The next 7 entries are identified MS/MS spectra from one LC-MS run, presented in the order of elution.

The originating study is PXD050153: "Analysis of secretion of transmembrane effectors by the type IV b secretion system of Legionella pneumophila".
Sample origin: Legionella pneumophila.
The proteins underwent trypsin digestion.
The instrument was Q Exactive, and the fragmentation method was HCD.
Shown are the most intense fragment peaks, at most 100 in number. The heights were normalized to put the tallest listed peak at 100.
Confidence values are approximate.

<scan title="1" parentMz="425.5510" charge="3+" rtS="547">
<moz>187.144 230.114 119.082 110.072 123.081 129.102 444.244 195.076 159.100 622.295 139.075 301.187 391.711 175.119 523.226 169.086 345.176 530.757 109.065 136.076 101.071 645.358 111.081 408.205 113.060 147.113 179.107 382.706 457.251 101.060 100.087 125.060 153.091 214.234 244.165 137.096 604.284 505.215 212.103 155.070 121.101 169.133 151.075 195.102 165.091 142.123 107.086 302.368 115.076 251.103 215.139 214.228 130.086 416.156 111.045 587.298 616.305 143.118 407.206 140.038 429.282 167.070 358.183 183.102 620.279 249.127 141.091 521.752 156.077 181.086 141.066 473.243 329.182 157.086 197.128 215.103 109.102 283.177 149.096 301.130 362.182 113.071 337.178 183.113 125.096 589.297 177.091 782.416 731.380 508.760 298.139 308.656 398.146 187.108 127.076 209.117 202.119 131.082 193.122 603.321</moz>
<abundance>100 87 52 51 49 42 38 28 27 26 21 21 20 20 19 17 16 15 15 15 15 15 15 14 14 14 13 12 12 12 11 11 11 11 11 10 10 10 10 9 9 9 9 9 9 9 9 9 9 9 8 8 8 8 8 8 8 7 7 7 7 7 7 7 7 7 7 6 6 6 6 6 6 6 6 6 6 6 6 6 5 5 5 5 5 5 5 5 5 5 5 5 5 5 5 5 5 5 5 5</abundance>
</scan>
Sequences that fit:
1) TIDYHTDKPGK - 99%
Matched peaks: 147.113 is y1; 301.187 is y3; 429.282 is y4; 645.358 is y6; 782.416 is y7; 391.711 is y7^2+; 473.243 is y8^2+; 530.757 is y9^2+; 587.298 is y10^2+; 215.139 is b2; 129.102 is y1-H2O; 130.086 is y1-NH3; 187.108 is y2-NH3; 283.177 is y3-H2O; 382.706 is y7-H2O^2+; 521.752 is y9-H2O^2+; 197.128 is b2-H2O; 187.144 is a2; 345.176 is internal-TDK; 416.156 is internal-DYH; 110.072 is H immonium; 136.076 is Y immonium

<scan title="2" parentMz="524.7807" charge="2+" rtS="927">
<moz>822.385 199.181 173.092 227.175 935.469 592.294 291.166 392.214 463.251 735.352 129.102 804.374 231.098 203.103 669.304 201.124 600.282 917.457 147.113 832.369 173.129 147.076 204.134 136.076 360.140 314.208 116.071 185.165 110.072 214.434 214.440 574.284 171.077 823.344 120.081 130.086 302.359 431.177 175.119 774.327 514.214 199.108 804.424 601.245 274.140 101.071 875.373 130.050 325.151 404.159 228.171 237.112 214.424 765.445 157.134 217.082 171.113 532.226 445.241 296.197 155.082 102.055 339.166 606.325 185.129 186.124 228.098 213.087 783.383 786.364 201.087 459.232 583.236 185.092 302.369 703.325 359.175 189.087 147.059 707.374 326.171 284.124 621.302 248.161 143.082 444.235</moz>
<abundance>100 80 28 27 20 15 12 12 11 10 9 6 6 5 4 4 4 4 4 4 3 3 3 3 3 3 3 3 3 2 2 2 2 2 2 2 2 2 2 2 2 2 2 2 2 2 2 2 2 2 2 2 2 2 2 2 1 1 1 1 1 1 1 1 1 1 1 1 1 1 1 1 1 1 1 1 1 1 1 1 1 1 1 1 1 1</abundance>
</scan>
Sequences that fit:
1) ILSE[+14.0157]EATSGK - 90%
Matched peaks: 147.113 is y1; 204.134 is y2; 291.166 is y3; 392.214 is y4; 463.251 is y5; 592.294 is y6; 735.352 is y7; 822.385 is y8; 935.469 is y9; 227.175 is b2; 314.208 is b3; 129.102 is y1-H2O; 130.086 is y1-NH3; 186.124 is y2-H2O; 274.140 is y3-NH3; 445.241 is y5-H2O; 574.284 is y6-H2O; 359.175 is y7-H2O^2+; 804.374 is y8-H2O; 917.457 is y9-H2O; 459.232 is y9-H2O^2+; 296.197 is b3-H2O; 199.181 is a2; 155.082 is internal-AT-H2O; 171.077 is internal-TS-H2O; 173.092 is internal-AT; 173.129 is internal-LS-CO; 189.087 is internal-TS; 201.087 is internal-EA; 201.124 is internal-LS; 203.103 is internal-SE[+14.0157]-CO; 213.087 is internal-SE[+14.0157]-H2O; 231.098 is internal-SE[+14.0157]; 360.140 is internal-SE[+14.0157]E; 431.177 is internal-SE[+14.0157]EA; 102.055 is E immonium

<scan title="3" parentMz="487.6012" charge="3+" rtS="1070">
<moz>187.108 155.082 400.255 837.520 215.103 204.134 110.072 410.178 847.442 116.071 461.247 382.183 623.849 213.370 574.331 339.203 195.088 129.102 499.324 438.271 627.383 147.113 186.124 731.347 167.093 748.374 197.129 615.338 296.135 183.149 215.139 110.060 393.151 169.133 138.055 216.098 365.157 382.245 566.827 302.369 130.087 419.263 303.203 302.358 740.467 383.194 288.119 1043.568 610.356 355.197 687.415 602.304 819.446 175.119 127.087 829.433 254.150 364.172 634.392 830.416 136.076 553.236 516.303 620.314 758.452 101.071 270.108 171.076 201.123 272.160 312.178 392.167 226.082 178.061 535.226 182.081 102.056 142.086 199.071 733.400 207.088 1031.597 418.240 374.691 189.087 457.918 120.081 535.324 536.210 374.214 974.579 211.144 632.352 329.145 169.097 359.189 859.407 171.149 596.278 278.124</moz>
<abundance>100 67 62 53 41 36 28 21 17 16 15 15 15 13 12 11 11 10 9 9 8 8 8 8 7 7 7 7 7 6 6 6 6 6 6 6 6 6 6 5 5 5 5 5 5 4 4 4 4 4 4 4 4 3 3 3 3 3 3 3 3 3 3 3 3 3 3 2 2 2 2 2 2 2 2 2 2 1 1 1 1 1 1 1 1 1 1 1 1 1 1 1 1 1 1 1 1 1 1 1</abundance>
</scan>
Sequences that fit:
1) AE[+14.0157]NTGHPIQVPVGK - 90%
Matched peaks: 147.113 is y1; 204.134 is y2; 303.203 is y3; 400.255 is y4; 499.324 is y5; 627.383 is y6; 740.467 is y7; 837.520 is y8; 419.263 is y8^2+; 974.579 is y9; 1031.597 is y10; 516.303 is y10^2+; 566.827 is y11^2+; 623.849 is y12^2+; 215.103 is b2; 329.145 is b3; 129.102 is y1-H2O; 130.087 is y1-NH3; 186.124 is y2-H2O; 382.245 is y4-H2O; 610.356 is y6-NH3; 615.338 is y12-NH3^2+; 187.108 is a2; 167.093 is internal-GH-CO; 169.133 is internal-VP-CO; 183.149 is internal-PI-CO; 195.088 is internal-GH; 197.129 is internal-VP; 211.144 is internal-PI; 216.098 is internal-NT; 254.150 is internal-PVG; 278.124 is internal-TGH-H2O; 296.135 is internal-TGH; 339.203 is internal-PIQ; 410.178 is internal-NTGH; 438.271 is internal-PIQV; 535.324 is internal-PIQVP; 634.392 is internal-PIQVPV; 101.071 is Q immonium; 110.072 is H immonium

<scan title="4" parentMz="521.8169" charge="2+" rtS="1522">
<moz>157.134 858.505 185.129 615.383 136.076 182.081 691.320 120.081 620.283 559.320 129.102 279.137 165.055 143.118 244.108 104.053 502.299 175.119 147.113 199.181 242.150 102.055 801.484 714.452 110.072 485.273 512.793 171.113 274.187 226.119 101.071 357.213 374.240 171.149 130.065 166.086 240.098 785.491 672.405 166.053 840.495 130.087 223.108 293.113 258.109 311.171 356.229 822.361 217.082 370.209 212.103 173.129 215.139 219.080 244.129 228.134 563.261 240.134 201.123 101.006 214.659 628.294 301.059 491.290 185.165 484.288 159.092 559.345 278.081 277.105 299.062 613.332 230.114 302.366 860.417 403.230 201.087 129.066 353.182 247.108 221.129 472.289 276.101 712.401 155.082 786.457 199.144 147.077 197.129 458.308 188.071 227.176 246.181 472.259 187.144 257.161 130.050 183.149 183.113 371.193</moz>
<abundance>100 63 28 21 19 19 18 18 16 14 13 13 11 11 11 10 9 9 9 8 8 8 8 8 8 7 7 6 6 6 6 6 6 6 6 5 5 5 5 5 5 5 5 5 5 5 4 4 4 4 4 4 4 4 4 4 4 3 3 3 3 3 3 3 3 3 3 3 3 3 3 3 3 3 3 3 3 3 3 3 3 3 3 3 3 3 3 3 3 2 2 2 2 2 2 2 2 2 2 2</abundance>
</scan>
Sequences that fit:
1) AIGSVLQQVK - 99%
Matched peaks: 147.113 is y1; 246.181 is y2; 374.240 is y3; 502.299 is y4; 615.383 is y5; 714.452 is y6; 801.484 is y7; 858.505 is y8; 185.129 is b2; 242.150 is b3; 129.102 is y1-H2O; 130.087 is y1-NH3; 356.229 is y3-H2O; 357.213 is y3-NH3; 484.288 is y4-H2O; 485.273 is y4-NH3; 840.495 is y8-H2O; 311.171 is b4-H2O; 157.134 is a2; 226.119 is internal-GSV-H2O; 244.129 is internal-GSV; 370.209 is internal-LQQ; 101.071 is Q immonium

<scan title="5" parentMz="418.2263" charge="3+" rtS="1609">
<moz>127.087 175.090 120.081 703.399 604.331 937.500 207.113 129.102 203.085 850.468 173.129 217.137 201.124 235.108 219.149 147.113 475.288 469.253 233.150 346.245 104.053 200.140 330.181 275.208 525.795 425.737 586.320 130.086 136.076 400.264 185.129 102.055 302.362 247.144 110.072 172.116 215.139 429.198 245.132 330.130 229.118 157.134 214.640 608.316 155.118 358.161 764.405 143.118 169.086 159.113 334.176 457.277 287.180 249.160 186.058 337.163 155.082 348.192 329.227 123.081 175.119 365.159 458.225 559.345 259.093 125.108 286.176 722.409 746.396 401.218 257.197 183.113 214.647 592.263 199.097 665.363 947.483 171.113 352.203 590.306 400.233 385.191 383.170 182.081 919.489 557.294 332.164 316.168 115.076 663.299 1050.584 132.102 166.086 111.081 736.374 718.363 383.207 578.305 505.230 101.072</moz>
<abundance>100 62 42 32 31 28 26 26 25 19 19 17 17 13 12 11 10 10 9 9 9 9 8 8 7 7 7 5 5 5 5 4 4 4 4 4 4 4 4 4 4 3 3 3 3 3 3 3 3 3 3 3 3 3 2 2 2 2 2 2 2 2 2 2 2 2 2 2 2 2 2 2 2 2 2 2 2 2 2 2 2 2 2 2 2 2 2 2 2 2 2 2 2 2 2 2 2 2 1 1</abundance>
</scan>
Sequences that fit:
1) AMLSFVQ[+0.9840]EAKK - 99%
Matched peaks: 147.113 is y1; 275.208 is y2; 346.245 is y3; 475.288 is y4; 604.331 is y5; 703.399 is y6; 352.203 is y6^2+; 850.468 is y7; 425.737 is y7^2+; 937.500 is y8; 469.253 is y8^2+; 1050.584 is y9; 525.795 is y9^2+; 203.085 is b2; 316.168 is b3; 129.102 is y1-H2O; 130.086 is y1-NH3; 257.197 is y2-H2O; 457.277 is y4-H2O; 586.320 is y5-H2O; 919.489 is y8-H2O; 385.191 is b4-H2O; 175.090 is a2; 173.129 is internal-LS-CO; 183.113 is internal-LS-H2O; 200.140 is internal-AK; 201.124 is internal-LS; 207.113 is internal-SF-CO; 217.137 is internal-ML-CO; 219.149 is internal-FV-CO; 229.118 is internal-VQ[+0.9840]; 235.108 is internal-SF; 245.132 is internal-ML; 247.144 is internal-FV; 259.093 is internal-Q[+0.9840]E; 330.130 is internal-Q[+0.9840]EA; 330.181 is internal-LSF-H2O; 332.164 is internal-MLS; 334.176 is internal-SFV; 348.192 is internal-LSF; 358.161 is internal-VQ[+0.9840]E; 429.198 is internal-VQ[+0.9840]EA; 458.225 is internal-Q[+0.9840]EAK; 505.230 is internal-FVQ[+0.9840]E; 102.055 is E immonium; 104.053 is M immonium; 120.081 is F immonium

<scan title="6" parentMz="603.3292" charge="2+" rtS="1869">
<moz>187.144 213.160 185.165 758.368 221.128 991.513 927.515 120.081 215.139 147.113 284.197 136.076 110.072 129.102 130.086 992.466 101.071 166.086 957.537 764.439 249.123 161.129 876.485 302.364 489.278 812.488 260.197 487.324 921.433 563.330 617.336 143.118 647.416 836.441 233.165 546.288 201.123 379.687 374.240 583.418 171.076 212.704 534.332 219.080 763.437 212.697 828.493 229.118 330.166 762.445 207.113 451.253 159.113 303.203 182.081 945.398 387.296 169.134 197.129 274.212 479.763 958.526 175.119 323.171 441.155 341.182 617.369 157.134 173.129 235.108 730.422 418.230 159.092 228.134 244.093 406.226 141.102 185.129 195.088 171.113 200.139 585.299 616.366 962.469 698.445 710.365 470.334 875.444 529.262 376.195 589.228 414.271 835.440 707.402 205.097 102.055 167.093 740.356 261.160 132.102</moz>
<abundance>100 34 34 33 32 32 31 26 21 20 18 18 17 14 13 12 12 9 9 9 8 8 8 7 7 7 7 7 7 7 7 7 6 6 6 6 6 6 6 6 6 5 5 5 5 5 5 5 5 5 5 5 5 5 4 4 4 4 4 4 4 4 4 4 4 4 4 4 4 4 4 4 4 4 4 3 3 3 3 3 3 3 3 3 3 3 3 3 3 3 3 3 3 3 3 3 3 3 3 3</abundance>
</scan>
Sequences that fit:
1) TFENNIINIK - 90%
Matched peaks: 147.113 is y1; 260.197 is y2; 374.240 is y3; 487.324 is y4; 828.493 is y7; 957.537 is y8; 249.123 is b2; 129.102 is y1-H2O; 130.086 is y1-NH3; 589.228 is b5-NH3; 221.128 is a2; 102.055 is E immonium; 120.081 is F immonium

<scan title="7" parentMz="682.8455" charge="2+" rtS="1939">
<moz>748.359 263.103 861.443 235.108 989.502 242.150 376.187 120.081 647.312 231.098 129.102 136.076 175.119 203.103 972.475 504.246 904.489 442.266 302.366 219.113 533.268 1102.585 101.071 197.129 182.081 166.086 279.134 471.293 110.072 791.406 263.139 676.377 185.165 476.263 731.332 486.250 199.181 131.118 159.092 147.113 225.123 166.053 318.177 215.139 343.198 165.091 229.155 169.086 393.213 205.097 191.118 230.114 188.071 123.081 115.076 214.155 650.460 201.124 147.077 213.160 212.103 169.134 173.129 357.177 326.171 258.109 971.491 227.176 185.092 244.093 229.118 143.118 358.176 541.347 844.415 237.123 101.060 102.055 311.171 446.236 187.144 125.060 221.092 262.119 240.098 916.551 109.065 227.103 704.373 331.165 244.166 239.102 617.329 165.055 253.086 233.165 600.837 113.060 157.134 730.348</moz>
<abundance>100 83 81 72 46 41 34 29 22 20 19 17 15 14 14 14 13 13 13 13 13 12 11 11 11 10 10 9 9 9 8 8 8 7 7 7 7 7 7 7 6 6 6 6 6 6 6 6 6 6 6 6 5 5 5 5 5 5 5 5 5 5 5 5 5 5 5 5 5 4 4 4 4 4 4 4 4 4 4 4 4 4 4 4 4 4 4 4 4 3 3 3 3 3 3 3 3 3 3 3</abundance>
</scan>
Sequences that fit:
1) DFLQITNSQE[+14.0157]R - 90%
Matched peaks: 175.119 is y1; 318.177 is y2; 446.236 is y3; 533.268 is y4; 647.312 is y5; 748.359 is y6; 861.443 is y7; 989.502 is y8; 1102.585 is y9; 263.103 is b2; 376.187 is b3; 504.246 is b4; 617.329 is b5; 730.348 is y6-H2O; 731.332 is y6-NH3; 844.415 is y7-NH3; 971.491 is y8-H2O; 972.475 is y8-NH3; 486.250 is y8-H2O^2+; 358.176 is b3-H2O; 235.108 is a2; 187.144 is internal-IT-CO; 197.129 is internal-IT-H2O; 214.155 is internal-LQ-CO; 215.139 is internal-IT; 242.150 is internal-LQ; 343.198 is internal-QIT; 101.071 is Q immonium; 120.081 is F immonium